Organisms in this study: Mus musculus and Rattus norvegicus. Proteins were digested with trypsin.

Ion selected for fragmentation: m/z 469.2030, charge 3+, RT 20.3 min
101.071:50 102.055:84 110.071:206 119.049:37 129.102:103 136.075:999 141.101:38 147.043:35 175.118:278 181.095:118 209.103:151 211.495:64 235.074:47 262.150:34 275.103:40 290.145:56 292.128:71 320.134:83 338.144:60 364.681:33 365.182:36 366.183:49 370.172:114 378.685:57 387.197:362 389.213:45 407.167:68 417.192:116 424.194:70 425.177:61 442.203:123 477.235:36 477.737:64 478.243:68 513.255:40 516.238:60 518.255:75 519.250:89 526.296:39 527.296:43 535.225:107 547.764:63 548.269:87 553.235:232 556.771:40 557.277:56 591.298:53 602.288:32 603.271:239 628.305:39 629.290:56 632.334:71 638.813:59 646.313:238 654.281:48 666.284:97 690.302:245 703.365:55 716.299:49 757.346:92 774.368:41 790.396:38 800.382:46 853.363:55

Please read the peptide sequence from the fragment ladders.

The precursor at m/z 469.2030 with charge 3+ has a neutral mass of 1404.587 Da.

Take water plus a proton (19.018) as the start and read the y series from the C-terminus:
y1 175.118: +156.100 = R
y2 290.145: +115.027 = D
y3 387.197: +97.052 = P
y4 516.238: +129.041 = E
y5 603.271: +87.033 = S
y6 690.302: +87.031 = S
y7 853.363: +163.061 = Y
Final y -> MH+: 552.23 = unidentified residues

b ladder (N-terminus first), start = proton (1.007):
b2 209.103: +208.096 = possibly A + H
b3 338.144: +129.041 = E
b4 425.177: +87.033 = S
b5 553.235: +128.058 = Q
b6 716.299: +163.064 = Y

These singly charged ions give only part of the sequence: <208.096>ESQYSSEPDR.

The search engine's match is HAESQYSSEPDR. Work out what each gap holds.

208.096 = HA (calculated 208.096)
Its calculated mass is 1404.591 Da, and the precursor gives 1404.587.

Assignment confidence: 99%
Fragment annotation: 136.075: Y immonium, 387.197: y3+, 175.118: y1+, 690.302: y6+, 603.271: y5+, 553.235: b5+, 110.071: H immonium, 209.103: b2+, 370.172: y3-NH3+, 535.225: b5-H2O+, 102.055: E immonium, 320.134: b3-H2O+, 292.128: int. QY, 407.167: b4-H2O+, 425.177: b4+, 338.144: b3+, 516.238: y4+, 290.145: y2+, 853.363: y7+, 101.071: Q immonium, 716.299: b6+